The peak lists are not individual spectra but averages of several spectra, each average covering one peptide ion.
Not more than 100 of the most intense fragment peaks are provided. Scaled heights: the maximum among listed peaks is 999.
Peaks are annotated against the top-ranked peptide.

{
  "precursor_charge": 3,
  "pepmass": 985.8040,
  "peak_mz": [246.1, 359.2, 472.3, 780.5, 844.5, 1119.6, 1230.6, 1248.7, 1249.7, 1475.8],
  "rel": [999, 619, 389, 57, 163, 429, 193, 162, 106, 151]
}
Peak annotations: 1119.6 y10 | 1475.8 y13 +DIQ | 844.5 y15 2+ +NV | 246.1 b2 +MN | 359.2 b3 +I | 472.3 b4 +I | 1230.6 y11-NH3
Best match: MNIIN(+0.98)GGEHADNNVDIQEFMIQPVGAK, low or MNIINGGEHADN(+0.98)NVDIQEFMIQPVGAK, very low or MNIINGGEHADNN(+0.98)VDIQEFMIQPVGAK, very low
Too few site-determining ions to place the modification firmly.

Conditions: The biological source of the sample is Escherichia coli. Fragmentation | HCD. Fragment masses are of low resolution, good to about 0.5 m/z.